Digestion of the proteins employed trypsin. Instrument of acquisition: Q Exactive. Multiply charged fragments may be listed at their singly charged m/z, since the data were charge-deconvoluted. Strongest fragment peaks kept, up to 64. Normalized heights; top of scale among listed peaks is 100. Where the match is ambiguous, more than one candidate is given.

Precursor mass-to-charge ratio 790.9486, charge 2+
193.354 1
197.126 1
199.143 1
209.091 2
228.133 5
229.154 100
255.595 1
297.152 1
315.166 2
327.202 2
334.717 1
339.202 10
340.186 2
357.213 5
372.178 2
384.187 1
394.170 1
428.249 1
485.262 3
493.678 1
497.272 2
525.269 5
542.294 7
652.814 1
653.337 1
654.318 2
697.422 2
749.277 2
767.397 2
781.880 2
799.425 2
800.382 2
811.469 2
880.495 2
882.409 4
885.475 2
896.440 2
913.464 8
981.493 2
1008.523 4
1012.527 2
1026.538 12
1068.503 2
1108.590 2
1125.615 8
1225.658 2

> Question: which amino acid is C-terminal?
Residue: leucine or isoleucine (L/I).

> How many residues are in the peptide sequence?
15 amino acid residues.

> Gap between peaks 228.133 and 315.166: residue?
The separation is 87.033, consistent with serine (S) at residue mass 87.032.

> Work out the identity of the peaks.
199.143 [int. VV], 228.133 [b3], 229.154 [y2], 297.152 [b4-H2O], 315.166 [b4], 327.202 [int. VVQ], 339.202 [y3-H2O], 340.186 [y3-NH3], 357.213 [y3], 372.178 [int. LEE], 428.249 [int. ISNI], 485.262 [int. ILEE], 525.269 [b6-NH3], 542.294 [b6], 767.397 [b8-NH3], 896.440 [b9-NH3], 913.464 [b9], 1026.538 [b10], 1108.590 [b11-NH3], 1125.615 [b11]

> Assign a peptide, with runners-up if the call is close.
GGISNILEELVVQPL
Certainty: 0.99

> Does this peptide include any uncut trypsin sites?
None present.

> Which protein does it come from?
T-complex protein 1 subunit delta (CCT4, P50991), residues 498 to 512.

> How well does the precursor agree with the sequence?
Error +0.3 ppm vs. calculated m/z 790.9483.